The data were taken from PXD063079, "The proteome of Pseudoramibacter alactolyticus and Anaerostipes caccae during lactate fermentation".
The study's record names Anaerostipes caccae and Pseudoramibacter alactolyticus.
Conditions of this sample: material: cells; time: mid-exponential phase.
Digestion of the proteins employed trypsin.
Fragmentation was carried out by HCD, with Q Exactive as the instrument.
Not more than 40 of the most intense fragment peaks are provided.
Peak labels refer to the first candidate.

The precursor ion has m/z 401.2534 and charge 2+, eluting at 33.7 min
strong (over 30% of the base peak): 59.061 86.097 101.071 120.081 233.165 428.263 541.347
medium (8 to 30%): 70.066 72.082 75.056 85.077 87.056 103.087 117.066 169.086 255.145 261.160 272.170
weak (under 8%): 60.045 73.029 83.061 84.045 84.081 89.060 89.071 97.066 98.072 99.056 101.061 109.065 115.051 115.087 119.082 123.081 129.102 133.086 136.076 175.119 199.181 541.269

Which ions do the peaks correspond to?
175.119 = y1 | 272.170 = y2 | 428.263 = y4 | 541.347 = y5 | 261.160 = b2 | 255.145 = y2-NH3 | 233.165 = a2 | 70.066 = imm. P | 72.082 = imm. V | 86.097 = imm. L/I | 120.081 = imm. F

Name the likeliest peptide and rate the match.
{"FIIGVPR": 0.85}

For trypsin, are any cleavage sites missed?
None present.

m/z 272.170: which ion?
The identity of the m/z 272.170 peak is y2: the last 2 residues (PR), charge 1+.

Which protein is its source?
PTS system, glucitol/sorbitol-specific, IIBC component (srlE, B0M9P6, Anaerostipes caccae), residues 318 to 324.